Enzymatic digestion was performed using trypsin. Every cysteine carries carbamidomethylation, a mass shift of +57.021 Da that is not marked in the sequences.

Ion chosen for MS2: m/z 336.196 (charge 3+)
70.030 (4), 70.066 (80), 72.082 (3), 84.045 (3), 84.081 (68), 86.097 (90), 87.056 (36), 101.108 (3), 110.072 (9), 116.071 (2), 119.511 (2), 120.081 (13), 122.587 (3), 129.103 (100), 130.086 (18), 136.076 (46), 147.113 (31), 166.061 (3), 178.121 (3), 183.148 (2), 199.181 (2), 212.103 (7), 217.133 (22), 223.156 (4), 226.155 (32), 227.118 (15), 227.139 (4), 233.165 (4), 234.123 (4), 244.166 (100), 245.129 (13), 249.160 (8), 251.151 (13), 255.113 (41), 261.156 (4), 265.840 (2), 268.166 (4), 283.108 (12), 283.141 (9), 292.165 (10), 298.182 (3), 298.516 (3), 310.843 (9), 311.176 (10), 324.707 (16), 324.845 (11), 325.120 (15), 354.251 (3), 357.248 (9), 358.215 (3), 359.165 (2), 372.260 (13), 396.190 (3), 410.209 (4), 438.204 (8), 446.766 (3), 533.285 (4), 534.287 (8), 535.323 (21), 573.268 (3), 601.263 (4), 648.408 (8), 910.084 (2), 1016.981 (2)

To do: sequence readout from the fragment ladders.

With a charge of 3+, the precursor at m/z 336.196 amounts to 1005.566 Da as a neutral molecule.

y series read C-terminus first; origin at water plus a proton (19.018):
y1 147.113: +128.095 = K
y2 244.166: +97.053 = P
y3 372.260: +128.094 = K
y4 535.323: +163.063 = Y
y5 648.408: +113.085 = L/I
Intact peptide (MH+) less the final y ion: 358.17 = a stretch of undetermined residues

These steps get as far as [358.17]LYKPK, leaving the gaps open. L is written for L/I.

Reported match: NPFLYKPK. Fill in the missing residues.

358.17 = NPF (calculated 358.164)
Total: 1005.565 Da calculated, 1005.566 Da from the precursor.

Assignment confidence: 0.99
Fragment annotation: y(1) at 147.113, y(2) at 244.166, y(2)^2+ at 122.587, y(3) at 372.260, y(4) at 535.323, y(4)^2+ at 268.166, y(5) at 648.408, y(5)^2+ at 324.707, y(7)^2+ at 446.766, y(7)^3+ at 298.182, b(2) at 212.103, y(1)-18 at 129.103, y(1)-17 at 130.086, y(2)-18 at 226.155, y(2)-17 at 227.139, y(3)-18 at 354.251, y(3)-17^2+ at 178.121, a(1) at 87.056, int. PF-28 at 217.133, int. PF at 245.129, int. YK at 292.165, int. PFL at 358.215, imm P at 70.066, imm K-17 at 84.081, imm L/I at 86.097, imm K at 101.108, imm F at 120.081, imm Y at 136.076, y(7)^3+ iso1 at 298.516